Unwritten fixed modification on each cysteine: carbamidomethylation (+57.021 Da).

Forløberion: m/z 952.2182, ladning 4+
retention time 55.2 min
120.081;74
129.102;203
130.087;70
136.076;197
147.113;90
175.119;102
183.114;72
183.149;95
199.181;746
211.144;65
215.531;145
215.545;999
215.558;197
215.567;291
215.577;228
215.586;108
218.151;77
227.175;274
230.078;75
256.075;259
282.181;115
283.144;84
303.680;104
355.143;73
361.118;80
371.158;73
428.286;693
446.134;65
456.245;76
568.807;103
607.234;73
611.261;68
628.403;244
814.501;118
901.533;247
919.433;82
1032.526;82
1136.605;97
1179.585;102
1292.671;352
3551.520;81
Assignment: LLDNMAEFFRPTEQDLQHGNSM[Oxidation]NSLSSVSLPLAK [40%]; or LLDNM[Oxidation]AEFFRPTEQDLQHGNSMNSLSSVSLPLAK [20%]; or something else [40%]
The fragments leave the site open.
Precursor neutral mass: 3804.844 Da
Assigned peaks (top candidate):
F immonium	120.081
y1-H2O	129.102
y1-NH3	130.087
y1	147.113
a2	199.181
y2	218.151
b2	227.175
PLA internal	282.181
DNM internal	361.118
y4	428.286
b4	456.245
y6	628.403
y8	814.501
y9	901.533

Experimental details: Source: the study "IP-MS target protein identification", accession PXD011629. Antibody cross-linked to CNBr-activated Sepharose 4B, pull-down from membrane or nuclear extracts; target band excised from Coomassie-stained SDS-PAGE, in-gel digested; LC-MS/MS on Q Exactive or LTQ Orbitrap Velos. Digest: trypsin. Precursor fragmentation: HCD.